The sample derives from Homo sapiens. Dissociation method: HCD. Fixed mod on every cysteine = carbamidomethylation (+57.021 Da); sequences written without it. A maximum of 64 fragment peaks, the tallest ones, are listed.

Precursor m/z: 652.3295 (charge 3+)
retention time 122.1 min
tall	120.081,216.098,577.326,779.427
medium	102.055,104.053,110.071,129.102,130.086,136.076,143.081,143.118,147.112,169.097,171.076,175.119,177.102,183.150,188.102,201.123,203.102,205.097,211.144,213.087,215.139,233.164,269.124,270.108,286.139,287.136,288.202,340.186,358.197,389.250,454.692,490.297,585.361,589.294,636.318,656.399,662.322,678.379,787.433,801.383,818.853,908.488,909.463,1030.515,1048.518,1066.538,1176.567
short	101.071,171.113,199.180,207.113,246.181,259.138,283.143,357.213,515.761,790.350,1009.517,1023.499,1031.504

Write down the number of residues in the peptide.
It has 19 residues.

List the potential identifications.
#1 NTAVDLFGAGTETTSTTLR (0.99)

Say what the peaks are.
102.055 = Imm-E | 120.081 = Imm-F | 143.118 = internal AV-CO | 171.113 = internal AV | 175.119 = y1+ | 177.102 = internal FG-CO | 188.102 = a2+ | 203.102 = internal TT | 205.097 = internal FG | 215.139 = internal TL | 216.098 = b2+ | 259.138 = a3+ | 269.124 = b3-H2O+ | 270.108 = b3-NH3+ | 286.139 = internal AVD | 287.136 = b3+ | 288.202 = y2+ | 389.250 = y3+ | 490.297 = y4+ | 577.326 = y5+ | 589.294 = y12-NH3++ | 662.322 = y13-H2O++ | 678.379 = y6+ | 779.427 = y7+ | 801.383 = b8-NH3+ | 1009.517 = y9+ | 1048.518 = y10-H2O+ | 1066.538 = y10+ | 1176.567 = b12+

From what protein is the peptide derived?
Cytochrome P450 2C9 (CYP2C9, P11712), residues 289 to 307.

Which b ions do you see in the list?
b2, b3 and b12.